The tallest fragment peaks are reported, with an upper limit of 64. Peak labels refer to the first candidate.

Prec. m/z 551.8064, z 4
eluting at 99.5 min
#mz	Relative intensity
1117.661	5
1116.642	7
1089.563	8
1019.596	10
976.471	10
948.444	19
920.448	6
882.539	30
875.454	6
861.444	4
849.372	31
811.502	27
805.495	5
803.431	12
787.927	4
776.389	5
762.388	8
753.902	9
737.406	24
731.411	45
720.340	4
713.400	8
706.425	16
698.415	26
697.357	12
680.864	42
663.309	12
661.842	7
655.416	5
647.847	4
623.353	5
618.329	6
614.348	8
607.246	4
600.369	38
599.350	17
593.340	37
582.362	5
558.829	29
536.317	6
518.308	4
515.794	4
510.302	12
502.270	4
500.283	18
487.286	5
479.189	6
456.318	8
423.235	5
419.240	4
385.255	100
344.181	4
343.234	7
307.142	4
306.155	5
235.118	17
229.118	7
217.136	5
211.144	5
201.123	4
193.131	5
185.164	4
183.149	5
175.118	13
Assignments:
| m/z | ion |
|---|---|
| 175.118 | y(1) +R |
| 385.255 | y(3) +PL |
| 193.131 | y(3)^2 |
| 500.283 | y(4) +D |
| 599.350 | y(5) +V |
| 698.415 | y(6) +V |
| 811.502 | y(7) +I |
| 882.539 | y(8) +A |
| 1019.596 | y(9) +H |
| 510.302 | y(9)^2 |
| 1116.642 | y(10) +P |
| 558.829 | y(10)^2 |
| 623.353 | y(11)^2 +E |
| 680.864 | y(12)^2 +D |
| 737.406 | y(13)^2 +I |
| 343.234 | b(3) +KTL |
| 456.318 | b(4) +I |
| 600.369 | b(6) +SG |
| 731.411 | b(7) +M |
| 661.842 | b(12)^2 |
| 697.357 | b(13)^2 +A |
| 753.902 | b(14)^2 +I |
| 803.431 | b(15)^2 +V |
| 614.348 | y(11)-H2O^2 |
| 582.362 | b(6)-H2O |
| 713.400 | b(7)-H2O |
| 183.149 | internal-PL-CO |
| 201.123 | internal-IS |
| 211.144 | internal-PL |
| 229.118 | internal-ID |
| 235.118 | internal-PH |
| 306.155 | internal-PHA |
| 419.240 | internal-PHAI |
| 479.189 | internal-DEPH |
| 518.308 | internal-PHAIV |
Proposed sequence: KTLISGMIDEPHAIVVDPLR, probability 0.99
Formula: C98H166N26O29S
Intensity explained: 71%
Bonds covered: 15 of 19
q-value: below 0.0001
Source protein: Prolow-density lipoprotein receptor-related protein 1 (LRP1, Q07954)
Protein positions: 3993-4012
Observed mass: 2203.196 Da
Order taken from the database: K1-L3, S5-G6, P18-L19

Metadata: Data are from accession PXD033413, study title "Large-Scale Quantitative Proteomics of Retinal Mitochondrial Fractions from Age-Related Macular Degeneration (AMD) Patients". The sample comes from Homo sapiens. Recorded for this sample: material: retinal pigment epithelium, organelle-enriched fraction; clinical group: early AMD (Minnesota Grading System stage 2). Proteolysis was carried out with trypsin. Measured on Orbitrap Fusion Lumos.